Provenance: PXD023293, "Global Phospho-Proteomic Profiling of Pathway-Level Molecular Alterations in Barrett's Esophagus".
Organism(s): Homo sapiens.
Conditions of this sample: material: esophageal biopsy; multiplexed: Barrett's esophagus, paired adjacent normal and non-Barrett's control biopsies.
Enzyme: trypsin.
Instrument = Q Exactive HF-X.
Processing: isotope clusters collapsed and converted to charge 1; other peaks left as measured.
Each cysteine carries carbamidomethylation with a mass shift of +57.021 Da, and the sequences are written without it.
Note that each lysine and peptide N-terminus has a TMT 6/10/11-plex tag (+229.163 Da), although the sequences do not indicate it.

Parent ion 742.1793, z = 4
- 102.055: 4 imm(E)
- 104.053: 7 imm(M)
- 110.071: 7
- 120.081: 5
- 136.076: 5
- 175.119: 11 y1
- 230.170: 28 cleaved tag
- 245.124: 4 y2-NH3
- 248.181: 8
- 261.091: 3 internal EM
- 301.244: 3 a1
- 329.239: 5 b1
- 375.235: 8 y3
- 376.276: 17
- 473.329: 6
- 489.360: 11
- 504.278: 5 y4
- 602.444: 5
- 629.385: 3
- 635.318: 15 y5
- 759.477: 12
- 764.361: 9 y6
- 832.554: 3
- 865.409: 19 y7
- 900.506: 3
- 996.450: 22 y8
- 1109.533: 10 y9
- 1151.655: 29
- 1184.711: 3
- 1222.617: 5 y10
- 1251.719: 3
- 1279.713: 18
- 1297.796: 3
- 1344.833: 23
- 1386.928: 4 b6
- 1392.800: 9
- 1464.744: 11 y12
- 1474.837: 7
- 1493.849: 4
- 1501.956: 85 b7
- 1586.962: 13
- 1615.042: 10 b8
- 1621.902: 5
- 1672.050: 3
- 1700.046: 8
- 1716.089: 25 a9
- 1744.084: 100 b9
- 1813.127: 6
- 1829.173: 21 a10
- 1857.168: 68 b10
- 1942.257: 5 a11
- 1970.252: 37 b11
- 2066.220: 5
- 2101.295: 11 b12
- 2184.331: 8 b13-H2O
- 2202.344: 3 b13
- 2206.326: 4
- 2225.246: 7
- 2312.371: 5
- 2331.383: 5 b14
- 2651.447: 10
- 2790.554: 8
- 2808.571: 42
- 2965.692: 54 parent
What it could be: {"VTIKKEDLELIMTEMEISR": "confident"}
PTMs: only the fixed ones
Molecular formula: C122[13C]12H232N27[15N]3O39S2
Calculated monoisotopic mass: 2964.6848 Da
Error: +1.1 ppm
Bonds covered: 13 of 18
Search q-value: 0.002
Organism: Homo sapiens
Precursor neutral mass: 2964.688 Da
Order not fixed by the main ion series: T2-E6, I17-S18